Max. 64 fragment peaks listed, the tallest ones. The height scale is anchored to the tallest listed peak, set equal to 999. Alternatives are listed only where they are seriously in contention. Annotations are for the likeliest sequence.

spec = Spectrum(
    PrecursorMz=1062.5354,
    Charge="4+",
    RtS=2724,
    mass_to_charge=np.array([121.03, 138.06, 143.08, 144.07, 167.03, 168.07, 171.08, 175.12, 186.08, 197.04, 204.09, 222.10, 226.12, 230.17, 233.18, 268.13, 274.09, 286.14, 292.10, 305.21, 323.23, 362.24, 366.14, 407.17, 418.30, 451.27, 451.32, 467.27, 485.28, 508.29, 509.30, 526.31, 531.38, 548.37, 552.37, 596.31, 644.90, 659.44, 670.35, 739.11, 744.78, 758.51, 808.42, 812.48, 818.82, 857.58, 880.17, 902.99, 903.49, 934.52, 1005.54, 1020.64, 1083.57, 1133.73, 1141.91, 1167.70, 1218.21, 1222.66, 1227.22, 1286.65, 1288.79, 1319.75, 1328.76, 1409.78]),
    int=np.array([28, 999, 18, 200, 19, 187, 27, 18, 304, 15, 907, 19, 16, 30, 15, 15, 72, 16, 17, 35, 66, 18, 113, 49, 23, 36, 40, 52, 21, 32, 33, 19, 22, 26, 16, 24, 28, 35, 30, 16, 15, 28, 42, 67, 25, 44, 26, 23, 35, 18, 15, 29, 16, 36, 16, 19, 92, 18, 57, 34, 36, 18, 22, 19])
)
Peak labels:
- 451.32: y1 +K(tmtpro)
- 552.37: y2 +T
- 418.30: b1 +(tmtpro)-L
- 531.38: b2 +L
- 659.44: b3 +Q
- 758.51: b4 +V
- 857.58: b5 +V
- 1020.64: b6 +Y
- 1133.73: b7 +L
- 138.06: ox HexNAc fragment
- 144.07: ox HexNAc fragment
- 168.07: ox HexNAc-2H2O
- 186.08: ox HexNAc-H2O
- 204.09: ox HexNAc
- 366.14: ox HexHexNAc
- 1227.22: Y1++
- 1328.76: Y2++
- 1409.78: Y3++
- 305.21: tag ion
Best match: (tmtpro)-LLQVVYLHSNNITK(tmtpro), glycosylated (about 1997 Da of glycan, composition uncertain)
Match confidence: 0.90
Could also be: none
Measured neutral mass: 4246.112 Da

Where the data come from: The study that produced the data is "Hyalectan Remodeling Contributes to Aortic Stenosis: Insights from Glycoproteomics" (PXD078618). Species: Homo sapiens. The sample: material: aortic valve leaflet; extract: guanidine HCl extract, glycopeptide enriched (HILIC-Z); multiplexed groups: control valve, noncalcified and calcified regions of diseased valve, pooled reference. The proteins had been digested by trypsin. Mass spectrometer: Orbitrap Ascend. Fragmentation method: HCD.